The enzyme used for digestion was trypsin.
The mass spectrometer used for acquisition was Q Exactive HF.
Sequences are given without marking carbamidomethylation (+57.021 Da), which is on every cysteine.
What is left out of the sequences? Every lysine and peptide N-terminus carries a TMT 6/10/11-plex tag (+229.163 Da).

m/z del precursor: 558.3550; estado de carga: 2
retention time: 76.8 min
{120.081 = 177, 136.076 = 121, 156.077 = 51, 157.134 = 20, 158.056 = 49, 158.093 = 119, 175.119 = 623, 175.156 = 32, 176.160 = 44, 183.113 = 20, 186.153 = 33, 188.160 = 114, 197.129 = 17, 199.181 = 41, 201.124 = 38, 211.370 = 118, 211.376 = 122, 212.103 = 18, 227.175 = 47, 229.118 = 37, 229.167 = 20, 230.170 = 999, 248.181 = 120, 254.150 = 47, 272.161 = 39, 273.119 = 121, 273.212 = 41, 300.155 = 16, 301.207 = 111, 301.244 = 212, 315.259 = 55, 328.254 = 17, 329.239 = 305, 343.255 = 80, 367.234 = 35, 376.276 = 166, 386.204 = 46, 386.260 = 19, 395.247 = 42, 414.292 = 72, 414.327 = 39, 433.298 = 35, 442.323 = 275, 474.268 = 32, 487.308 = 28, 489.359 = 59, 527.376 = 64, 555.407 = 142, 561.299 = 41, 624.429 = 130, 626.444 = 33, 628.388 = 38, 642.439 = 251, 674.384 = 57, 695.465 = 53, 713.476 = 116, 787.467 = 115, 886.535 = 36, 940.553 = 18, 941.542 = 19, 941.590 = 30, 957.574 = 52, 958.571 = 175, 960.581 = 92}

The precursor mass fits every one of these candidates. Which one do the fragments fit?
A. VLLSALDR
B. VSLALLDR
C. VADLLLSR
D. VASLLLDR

Best fit: A
b and y ions matched: 11 for A, 5 for B, 6 for C and 6 for D.

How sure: secure
Annotation:
158.093 → y_1-NH3
175.119 → y_1
183.113 → int. LS-H2O
199.181 → int. LL-CO
201.124 → int. LS
227.175 → int. LL
229.118 → int. LD
230.170 → whole tag
254.150 → int. LSA-H2O
272.161 → int. LSA
273.119 → y_2-NH3
300.155 → int. ALD
301.244 → a_1
329.239 → b_1
386.204 → y_3-NH3
414.327 → a_2
442.323 → b_2
474.268 → y_4
555.407 → b_3
561.299 → y_5
624.429 → b_4-H2O
642.439 → b_4
674.384 → y_6
695.465 → b_5-H2O
713.476 → b_5
787.467 → y_7
941.590 → b_7